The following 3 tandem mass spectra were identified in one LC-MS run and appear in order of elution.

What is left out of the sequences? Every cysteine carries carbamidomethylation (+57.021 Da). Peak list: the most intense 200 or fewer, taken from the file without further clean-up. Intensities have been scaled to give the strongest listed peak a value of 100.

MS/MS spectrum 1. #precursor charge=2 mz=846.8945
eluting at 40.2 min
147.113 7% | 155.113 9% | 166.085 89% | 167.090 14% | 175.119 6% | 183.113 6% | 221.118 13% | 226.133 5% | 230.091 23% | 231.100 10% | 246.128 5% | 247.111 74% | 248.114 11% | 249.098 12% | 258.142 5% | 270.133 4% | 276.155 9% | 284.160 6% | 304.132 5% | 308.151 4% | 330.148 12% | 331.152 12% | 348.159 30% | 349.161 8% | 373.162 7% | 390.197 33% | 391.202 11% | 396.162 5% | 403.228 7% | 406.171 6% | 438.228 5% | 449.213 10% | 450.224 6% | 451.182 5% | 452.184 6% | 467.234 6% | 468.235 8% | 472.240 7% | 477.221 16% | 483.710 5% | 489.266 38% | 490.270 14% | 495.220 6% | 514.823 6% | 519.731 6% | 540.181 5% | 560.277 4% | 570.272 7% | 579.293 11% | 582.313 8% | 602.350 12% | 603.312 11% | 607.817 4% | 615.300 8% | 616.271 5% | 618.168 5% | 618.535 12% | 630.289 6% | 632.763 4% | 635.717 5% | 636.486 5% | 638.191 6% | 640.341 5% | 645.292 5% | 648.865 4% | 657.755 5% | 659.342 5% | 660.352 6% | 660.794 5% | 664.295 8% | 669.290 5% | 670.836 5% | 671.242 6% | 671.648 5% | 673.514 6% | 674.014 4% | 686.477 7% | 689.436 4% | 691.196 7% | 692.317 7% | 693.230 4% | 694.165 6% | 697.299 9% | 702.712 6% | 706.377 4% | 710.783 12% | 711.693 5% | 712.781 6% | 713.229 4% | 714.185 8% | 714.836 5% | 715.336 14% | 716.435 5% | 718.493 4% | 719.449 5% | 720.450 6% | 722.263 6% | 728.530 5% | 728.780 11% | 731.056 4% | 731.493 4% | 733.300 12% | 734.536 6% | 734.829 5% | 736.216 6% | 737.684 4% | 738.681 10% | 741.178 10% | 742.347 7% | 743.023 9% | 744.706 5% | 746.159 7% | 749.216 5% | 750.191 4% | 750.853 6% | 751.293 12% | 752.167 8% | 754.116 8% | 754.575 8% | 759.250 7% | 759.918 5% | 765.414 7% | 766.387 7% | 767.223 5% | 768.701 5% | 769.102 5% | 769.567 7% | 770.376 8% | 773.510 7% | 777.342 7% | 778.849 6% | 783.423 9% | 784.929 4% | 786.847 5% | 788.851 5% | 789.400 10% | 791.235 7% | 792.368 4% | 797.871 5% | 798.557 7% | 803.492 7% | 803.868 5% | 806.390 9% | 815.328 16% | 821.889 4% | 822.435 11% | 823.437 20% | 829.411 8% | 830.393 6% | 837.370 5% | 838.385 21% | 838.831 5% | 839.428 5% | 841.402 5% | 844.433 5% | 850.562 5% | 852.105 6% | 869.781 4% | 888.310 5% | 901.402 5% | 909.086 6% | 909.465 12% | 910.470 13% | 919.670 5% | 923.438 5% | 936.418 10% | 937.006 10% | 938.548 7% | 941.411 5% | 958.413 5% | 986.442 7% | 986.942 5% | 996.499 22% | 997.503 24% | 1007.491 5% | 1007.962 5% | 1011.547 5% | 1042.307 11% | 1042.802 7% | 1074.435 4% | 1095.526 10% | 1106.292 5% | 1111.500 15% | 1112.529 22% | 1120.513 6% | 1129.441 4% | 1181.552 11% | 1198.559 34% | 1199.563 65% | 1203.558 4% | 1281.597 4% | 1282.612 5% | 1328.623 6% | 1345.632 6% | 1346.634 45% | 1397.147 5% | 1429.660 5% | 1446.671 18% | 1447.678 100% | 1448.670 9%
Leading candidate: VM[+15.9949]TFSDSSGYIVNEK - firm
Chemical formula: C73H113N17O27S | Species: Toxoplasma gondii | Observed mass: 1691.774 Da | Residues whose order the peaks leave open: V1-M2, S5-D6
Assignments: y1 (147.113), b2-CH4SO (183.113), b2 (247.111), b2 iso1 (248.114), y2-H2O (258.142), y2 (276.155), b3-CH4SO (284.160), b3-H2O (330.148), b3 (348.159), b3 iso1 (349.161), y3 (390.197), y3 iso1 (391.202), internal TFSD (451.182), y4-NH3 (472.240), b4-H2O (477.221), y4 (489.266), y4 iso1 (490.270), y5 (602.350), y13-H2O++ (714.836), y6 (765.414), y14-NH3++ (788.851), y7 (822.435), parent-NH3++ (838.385), y8 (909.465), y8 iso1 (910.470), y9 (996.499), y9 iso1 (997.503), y11 (1198.559), y12 (1345.632), y13-NH3 (1429.660), y13 (1446.671)

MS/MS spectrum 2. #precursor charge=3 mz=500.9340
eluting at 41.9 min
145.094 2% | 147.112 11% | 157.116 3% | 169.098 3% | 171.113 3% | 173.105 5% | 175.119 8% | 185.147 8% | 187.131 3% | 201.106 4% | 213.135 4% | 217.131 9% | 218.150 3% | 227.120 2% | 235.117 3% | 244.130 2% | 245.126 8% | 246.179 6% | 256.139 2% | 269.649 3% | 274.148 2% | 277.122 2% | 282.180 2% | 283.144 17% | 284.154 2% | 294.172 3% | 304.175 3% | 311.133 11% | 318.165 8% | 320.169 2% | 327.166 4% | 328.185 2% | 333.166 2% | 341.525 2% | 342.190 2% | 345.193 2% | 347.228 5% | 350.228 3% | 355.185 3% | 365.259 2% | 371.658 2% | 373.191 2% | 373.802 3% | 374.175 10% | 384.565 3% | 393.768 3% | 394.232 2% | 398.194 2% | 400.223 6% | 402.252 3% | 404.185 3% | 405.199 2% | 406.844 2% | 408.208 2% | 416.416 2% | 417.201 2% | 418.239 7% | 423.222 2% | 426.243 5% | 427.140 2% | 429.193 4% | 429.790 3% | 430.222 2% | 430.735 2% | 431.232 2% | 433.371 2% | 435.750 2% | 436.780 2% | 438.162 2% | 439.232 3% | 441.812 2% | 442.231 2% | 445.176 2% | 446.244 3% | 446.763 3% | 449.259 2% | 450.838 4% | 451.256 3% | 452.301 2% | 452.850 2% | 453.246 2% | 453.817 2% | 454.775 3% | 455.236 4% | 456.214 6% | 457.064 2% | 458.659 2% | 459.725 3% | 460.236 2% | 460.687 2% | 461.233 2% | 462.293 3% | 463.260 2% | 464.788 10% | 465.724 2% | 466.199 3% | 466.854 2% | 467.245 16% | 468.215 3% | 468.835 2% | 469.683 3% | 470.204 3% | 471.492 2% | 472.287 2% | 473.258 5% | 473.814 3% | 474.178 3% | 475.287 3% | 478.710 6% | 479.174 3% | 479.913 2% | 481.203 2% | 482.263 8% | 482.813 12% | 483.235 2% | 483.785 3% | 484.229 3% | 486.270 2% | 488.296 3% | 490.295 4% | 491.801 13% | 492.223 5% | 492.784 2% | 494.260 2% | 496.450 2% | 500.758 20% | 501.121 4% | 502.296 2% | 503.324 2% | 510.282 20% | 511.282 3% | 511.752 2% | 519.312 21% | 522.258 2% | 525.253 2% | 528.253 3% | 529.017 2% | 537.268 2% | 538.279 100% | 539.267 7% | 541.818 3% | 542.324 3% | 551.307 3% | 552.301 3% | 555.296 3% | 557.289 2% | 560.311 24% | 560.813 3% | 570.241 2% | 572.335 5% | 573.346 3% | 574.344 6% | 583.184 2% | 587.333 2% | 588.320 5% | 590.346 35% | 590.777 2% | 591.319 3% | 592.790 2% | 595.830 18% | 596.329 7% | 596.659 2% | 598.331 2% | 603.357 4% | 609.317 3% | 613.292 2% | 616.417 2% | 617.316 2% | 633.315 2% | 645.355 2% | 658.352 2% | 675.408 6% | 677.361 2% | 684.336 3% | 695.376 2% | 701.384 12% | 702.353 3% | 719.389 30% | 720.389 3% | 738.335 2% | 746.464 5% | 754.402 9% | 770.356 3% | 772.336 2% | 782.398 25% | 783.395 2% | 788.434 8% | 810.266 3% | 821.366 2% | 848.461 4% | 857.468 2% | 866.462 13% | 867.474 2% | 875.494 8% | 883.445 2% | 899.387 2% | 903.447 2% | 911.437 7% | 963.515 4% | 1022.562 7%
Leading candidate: RFYAPFEATATVK - firm
Chemical formula: C71H105N17O19 | Species: Toxoplasma gondii | Observed mass: 1499.780 Da | Residues whose order the peaks leave open: R1-F2, T9-A10
Assignments: y1 (147.112), internal AP (169.098), internal PF-CO (217.131), internal ATA (244.130), internal PF (245.126), y2 (246.179), b2 (304.175), b5++ (318.165), y3 (347.228), b3 (467.245), y9-H2O++ (473.258), y9++ (482.263), b8-NH3++ (483.235), a4 (510.282), a4 iso1 (511.282), y5 (519.312), b4 (538.279), y6-H2O (572.335), y6 (590.346), b5-H2O (617.316), y7-H2O (701.384), y7-NH3 (702.353), y7 (719.389), y7 iso1 (720.389), a6 (754.402), b6 (782.398), b6 iso1 (783.395), y8-H2O (848.461), y8 (866.462), a7 (883.445), b7 (911.437), y9 (963.515)

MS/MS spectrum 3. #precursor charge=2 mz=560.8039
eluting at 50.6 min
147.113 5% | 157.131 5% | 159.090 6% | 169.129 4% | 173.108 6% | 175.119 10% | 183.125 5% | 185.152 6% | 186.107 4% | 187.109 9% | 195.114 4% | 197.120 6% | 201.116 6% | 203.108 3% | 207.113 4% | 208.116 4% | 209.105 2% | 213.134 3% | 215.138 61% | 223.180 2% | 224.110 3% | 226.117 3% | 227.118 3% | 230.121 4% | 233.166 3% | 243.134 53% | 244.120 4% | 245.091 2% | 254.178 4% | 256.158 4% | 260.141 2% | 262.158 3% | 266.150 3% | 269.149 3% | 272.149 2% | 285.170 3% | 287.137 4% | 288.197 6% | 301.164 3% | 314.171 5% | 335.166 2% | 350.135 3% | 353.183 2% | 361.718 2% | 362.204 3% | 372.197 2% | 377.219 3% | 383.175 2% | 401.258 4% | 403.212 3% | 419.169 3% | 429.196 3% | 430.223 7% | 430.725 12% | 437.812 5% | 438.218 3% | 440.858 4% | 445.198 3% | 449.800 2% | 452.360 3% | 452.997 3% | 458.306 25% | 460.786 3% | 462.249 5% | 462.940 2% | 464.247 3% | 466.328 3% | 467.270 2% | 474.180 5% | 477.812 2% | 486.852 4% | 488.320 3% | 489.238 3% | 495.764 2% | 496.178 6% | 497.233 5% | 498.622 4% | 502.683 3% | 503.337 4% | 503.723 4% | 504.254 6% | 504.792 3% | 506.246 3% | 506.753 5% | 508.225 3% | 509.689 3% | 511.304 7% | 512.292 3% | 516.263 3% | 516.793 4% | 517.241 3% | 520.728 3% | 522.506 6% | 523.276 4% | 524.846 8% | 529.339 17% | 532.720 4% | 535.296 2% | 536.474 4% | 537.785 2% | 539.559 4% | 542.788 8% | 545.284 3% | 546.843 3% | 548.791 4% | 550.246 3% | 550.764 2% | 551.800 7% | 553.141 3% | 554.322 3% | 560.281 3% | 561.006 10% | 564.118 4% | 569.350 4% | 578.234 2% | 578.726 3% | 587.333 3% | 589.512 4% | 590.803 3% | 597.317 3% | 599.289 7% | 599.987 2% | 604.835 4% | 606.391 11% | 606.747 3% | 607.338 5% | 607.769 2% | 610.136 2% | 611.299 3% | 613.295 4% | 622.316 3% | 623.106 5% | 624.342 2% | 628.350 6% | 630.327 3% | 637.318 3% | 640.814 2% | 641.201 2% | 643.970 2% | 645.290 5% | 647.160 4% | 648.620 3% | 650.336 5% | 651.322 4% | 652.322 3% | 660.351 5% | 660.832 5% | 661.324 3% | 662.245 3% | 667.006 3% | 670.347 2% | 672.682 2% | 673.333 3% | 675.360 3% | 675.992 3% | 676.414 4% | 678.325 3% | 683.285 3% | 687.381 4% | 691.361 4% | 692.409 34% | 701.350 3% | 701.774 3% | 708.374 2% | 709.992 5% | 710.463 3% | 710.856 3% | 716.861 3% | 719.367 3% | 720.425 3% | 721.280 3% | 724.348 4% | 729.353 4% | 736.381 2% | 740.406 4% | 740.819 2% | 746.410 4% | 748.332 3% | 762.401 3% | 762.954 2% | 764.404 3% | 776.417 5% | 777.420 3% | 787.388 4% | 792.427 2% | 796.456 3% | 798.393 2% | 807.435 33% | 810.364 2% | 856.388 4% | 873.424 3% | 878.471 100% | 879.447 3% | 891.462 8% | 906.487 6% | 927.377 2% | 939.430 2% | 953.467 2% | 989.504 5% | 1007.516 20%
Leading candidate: LEADYAGLLR - firm
Chemical formula: C50H81N13O16 | Species: Toxoplasma gondii | Observed mass: 1119.593 Da | Residues whose order the peaks leave open: G7-L9
Assignments: y1 (175.119), a2 (215.138), b2 (243.134), b3 (314.171), internal ADY (350.135), b4 (429.196), y4 (458.306), y5 (529.339), parent-H2O++ (551.800), b6-H2O (645.290), y6 (692.409), y7 (807.435), y8 (878.471), y9-H2O (989.504), y9 (1007.516)

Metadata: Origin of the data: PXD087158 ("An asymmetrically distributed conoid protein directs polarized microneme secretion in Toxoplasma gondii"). Material from Toxoplasma gondii ME49 was analysed. Proximity-labelling proteomics in Toxoplasma gondii to map protein neighbourhoods of the inner conoid. CF5-TurboID samples were compared with cytosolic TurboID controls, and N- and C-terminal ICAT TurboID fusions were compared with matching controls, with two to three biological replicates each. Sample details: extract: streptavidin enrichment of biotinylated proteins, in-gel tryptic digest. Proteins were digested with trypsin.